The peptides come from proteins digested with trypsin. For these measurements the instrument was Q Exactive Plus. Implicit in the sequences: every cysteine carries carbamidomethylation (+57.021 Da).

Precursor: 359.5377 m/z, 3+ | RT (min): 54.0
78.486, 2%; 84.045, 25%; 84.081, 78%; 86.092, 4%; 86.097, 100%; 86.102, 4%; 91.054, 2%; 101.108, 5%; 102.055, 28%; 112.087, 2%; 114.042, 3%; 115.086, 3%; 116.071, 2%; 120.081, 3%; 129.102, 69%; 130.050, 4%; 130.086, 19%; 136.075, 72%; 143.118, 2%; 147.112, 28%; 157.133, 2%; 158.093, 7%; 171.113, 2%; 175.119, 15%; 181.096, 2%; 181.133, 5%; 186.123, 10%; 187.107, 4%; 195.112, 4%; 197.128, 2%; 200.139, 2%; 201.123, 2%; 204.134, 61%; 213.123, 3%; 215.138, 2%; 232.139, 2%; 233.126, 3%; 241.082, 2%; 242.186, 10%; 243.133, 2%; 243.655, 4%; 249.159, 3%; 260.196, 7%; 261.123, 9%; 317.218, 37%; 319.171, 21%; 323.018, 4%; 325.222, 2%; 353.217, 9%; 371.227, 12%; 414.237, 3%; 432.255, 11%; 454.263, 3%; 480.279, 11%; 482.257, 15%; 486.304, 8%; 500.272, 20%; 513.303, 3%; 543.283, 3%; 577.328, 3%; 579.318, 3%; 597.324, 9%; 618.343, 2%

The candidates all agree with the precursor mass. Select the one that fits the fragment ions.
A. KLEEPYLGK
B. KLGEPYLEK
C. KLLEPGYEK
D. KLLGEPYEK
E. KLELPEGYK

A, that is, KLEEPYLGK. Looking at matched b and y ions, we get 9 for A, 2 for B, 2 for C, 2 for D and 3 for E.

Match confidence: very high, 99%
Peak assignments: imm E-H2O 84.045; imm K-NH3 84.081; imm L/I 86.097; a1 101.108; imm E 102.055; y1-H2O 129.102; y1-NH3 130.086; imm Y 136.075; int LG-CO 143.118; y1 147.112; int LG 171.113; y2-H2O 186.123; y2-NH3 187.107; y2 204.134; int LE-CO 215.138; int PY-CO 233.126; b2 242.186; int LE 243.133; int PY 261.123; y3 317.218; b3-H2O 353.217; b3 371.227; y4 480.279; b4-H2O 482.257; b4 500.272; y5 577.328; b5-H2O 579.318; b5 597.324